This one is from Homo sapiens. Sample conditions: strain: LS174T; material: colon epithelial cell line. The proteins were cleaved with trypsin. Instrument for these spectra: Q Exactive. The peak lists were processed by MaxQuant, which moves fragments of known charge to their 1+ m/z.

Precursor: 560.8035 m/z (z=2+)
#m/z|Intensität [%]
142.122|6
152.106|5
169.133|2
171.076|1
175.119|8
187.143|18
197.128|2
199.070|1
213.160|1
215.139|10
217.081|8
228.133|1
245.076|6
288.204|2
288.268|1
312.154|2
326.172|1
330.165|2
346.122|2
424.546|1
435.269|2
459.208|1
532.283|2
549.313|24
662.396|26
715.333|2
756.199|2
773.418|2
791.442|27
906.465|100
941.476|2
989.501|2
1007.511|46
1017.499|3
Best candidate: LTDEINFLR (0.99)
Molecular formula: C50H81N13O16 | Share of listed intensity explained: 91% | Cleavages seen: 8 of 8 | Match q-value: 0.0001 | Neutral mass: 1119.592 Da | Termini: one end was not made by the enzyme | Order not shown by the fragments: none
Assignments: 906.465: y7, 1007.511: y8, 791.442: y6, 662.396: y5, 549.313: y4, 187.143: a2, 215.139: b2, 217.081: internal TD, 175.119: y1, 245.076: internal DE, 346.122: internal TDE, 989.501: y8-18, 288.204: y2, 435.269: y3, 330.165: b3, 312.154: b3-18, 532.283: y4-17, 197.128: b2-18, 459.208: b4, 228.133: internal IN, 199.070: internal TD-18